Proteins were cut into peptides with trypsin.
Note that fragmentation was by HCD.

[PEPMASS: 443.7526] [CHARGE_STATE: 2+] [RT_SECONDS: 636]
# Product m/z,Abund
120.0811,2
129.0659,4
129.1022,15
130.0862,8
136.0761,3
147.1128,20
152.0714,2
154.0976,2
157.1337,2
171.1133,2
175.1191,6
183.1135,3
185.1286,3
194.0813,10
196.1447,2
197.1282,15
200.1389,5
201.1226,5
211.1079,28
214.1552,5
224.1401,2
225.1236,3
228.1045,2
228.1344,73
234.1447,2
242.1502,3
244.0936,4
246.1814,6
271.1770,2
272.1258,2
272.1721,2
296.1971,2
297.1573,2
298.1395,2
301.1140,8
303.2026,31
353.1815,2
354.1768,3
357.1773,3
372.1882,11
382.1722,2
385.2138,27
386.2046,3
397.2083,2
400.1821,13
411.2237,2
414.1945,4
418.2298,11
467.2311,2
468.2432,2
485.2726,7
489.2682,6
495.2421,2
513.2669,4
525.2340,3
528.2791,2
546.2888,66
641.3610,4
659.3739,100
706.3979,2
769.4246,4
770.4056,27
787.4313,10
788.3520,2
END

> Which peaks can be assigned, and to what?
129.07 is internal-GA, 129.10 is y1-H2O, 130.09 is y1-NH3, 147.11 is y1, 171.11 is internal-IG, 200.14 is a2, 211.11 is b2-NH3, 214.16 is internal-QI-CO, 228.13 is b2, 242.15 is internal-QI, 244.09 is internal-GAD, 246.18 is y2, 272.13 is internal-DGV, 301.11 is internal-GADG, 303.20 is y3, 357.18 is internal-IGAD, 385.21 is y8-H2O^2, 418.23 is y4, 489.27 is y5, 528.28 is y6-H2O, 546.29 is y6, 641.36 is y7-H2O, 659.37 is y7, 769.42 is y8-H2O, 770.41 is y8-NH3, 787.43 is y8

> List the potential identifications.
VQIGADGVK
ID confidence: very strong, 99%

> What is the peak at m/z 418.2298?
The peak at m/z 418.2298 is assigned to y4, which represents the last 4 residues (DGVK), charge 1+.